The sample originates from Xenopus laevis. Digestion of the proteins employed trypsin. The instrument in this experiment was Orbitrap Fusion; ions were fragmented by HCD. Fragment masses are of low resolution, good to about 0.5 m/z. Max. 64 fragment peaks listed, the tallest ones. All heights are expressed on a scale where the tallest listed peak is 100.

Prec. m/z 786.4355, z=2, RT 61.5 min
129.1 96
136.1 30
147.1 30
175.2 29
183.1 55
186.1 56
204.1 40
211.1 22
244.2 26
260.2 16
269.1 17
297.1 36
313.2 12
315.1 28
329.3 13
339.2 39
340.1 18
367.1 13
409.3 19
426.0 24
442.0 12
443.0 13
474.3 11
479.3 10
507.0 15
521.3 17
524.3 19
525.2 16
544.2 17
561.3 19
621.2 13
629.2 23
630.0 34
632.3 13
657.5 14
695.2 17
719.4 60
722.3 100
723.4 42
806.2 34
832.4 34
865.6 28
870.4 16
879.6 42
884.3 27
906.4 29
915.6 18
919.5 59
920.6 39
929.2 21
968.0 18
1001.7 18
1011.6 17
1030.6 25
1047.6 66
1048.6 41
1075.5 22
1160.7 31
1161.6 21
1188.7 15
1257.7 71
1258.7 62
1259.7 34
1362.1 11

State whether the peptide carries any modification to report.
No, there is none to report.

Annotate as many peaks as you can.
147.1,y(1)+ +K
260.2,y(2)+ +L
474.3,y(4)+ +TL
561.3,y(5)+ +S
632.3,y(6)+ +A
719.4,y(7)+ +S
832.4,y(8)+ +I
919.5,y(9)+ +S
1047.6,y(10)+ +Q
524.3,y(10)++
1160.7,y(11)+ +I
1257.7,y(12)+ +P
315.1,b(3)+ +EGQ
1011.6,b(10)+
129.1,y(1)-H2O+
544.2,y(5)-NH3+
1030.6,y(10)-NH3+
297.1,b(3)-H2O+
722.3,b(7)-H2O+ or y(14)++
920.6,y(9)+ iso1
1048.6,y(10)+ iso1
1161.6,y(11)+ iso1
1258.7,y(12)+ iso1

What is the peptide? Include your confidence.
#1 EGQPIQSISASTLLK, 99%

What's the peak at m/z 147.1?
m/z 147.1 is assigned as y(1)+, that is, the last residue (K), charge 1+.

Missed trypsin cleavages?
No, none.